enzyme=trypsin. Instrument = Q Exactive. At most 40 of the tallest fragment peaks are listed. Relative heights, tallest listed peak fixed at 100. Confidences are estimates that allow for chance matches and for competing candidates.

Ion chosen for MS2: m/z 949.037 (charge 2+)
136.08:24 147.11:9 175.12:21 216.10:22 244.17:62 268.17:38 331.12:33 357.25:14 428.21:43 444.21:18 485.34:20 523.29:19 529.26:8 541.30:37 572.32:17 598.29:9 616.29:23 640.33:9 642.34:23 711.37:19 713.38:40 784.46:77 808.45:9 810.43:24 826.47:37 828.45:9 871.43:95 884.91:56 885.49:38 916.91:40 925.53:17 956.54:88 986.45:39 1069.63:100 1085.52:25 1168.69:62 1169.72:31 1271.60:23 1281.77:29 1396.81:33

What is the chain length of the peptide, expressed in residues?
Length: 18 residues.

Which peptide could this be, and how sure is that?
ATISQDLVLATPSDKLPK, 0.99

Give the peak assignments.
147.11 = y1+, 216.10 = internal-SQ, 244.17 = y2+, 268.17 = b3-H2O+, 331.12 = internal-SQD, 357.25 = y3+, 428.21 = internal-PSDK, 444.21 = internal-ISQD, 485.34 = y4+, 541.30 = internal-PSDKL, 598.29 = b6-H2O+, 616.29 = b6+, 711.37 = b7-H2O+, 784.46 = y7+, 810.43 = b8-H2O+, 828.45 = b8+, 885.49 = y8+, 956.54 = y9+, 1069.63 = y10+, 1168.69 = y11+, 1281.77 = y12+, 1396.81 = y13+

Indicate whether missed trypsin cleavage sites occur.
After K15; 1 in total.

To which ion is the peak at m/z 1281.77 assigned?
Peak at m/z 1281.77, assigned y12+: the last 12 residues (LVLATPSDKLPK), charge 1+.

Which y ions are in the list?
y1, y2, y3, y4, y7, y8, y9, y10, y11, y12 and y13.